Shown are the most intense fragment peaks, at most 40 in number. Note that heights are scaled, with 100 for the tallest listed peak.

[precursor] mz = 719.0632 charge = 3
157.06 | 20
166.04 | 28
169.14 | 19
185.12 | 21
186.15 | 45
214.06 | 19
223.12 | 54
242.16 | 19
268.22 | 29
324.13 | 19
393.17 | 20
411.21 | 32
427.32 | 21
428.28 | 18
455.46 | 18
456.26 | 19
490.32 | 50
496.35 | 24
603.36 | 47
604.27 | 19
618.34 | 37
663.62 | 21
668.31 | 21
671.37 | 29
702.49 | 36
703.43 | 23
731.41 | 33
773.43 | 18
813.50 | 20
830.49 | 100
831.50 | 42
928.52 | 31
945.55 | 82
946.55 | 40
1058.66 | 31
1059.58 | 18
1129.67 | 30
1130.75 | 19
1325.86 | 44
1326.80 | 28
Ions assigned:
y9 or b8	830.49
y10	945.55
y5 or b4	490.32
y6	603.36
a2	186.15
y14 or b13	1325.86
y10+i	946.55
b6	618.34
y7	702.49
b7	731.41
y11	1058.66
y10-NH3	928.52
y12	1129.67
y14²⁺ or b13²⁺	663.62
b8-NH3 or y9-NH3	813.50
b2	214.06
y6+i	604.27
y12+i	1130.75
y8	773.43
y11+i	1059.58
Interpretation: NVFEGAIVPVAIDGAVIANGTK
Posterior probability: 99%
Modified residues: none
Mass error: -0.3 ppm
Matched intensity: 60%
Bond coverage: 9 of 21
Neutral mass: 2154.168 Da

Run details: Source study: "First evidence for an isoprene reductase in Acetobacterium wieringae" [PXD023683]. Conditions of this sample: organism: enrichment culture (Acetobacterium wieringae and Comamonas sp.); material: cells; medium: H2/bicarbonate minimal medium; treatment: isoprene; time: 10 days. The protease here was trypsin. The measurements used Orbitrap Fusion Lumos as the mass spectrometer and HCD for fragmentation. Low-resolution MS/MS; allow 0.5 m/z on fragment masses.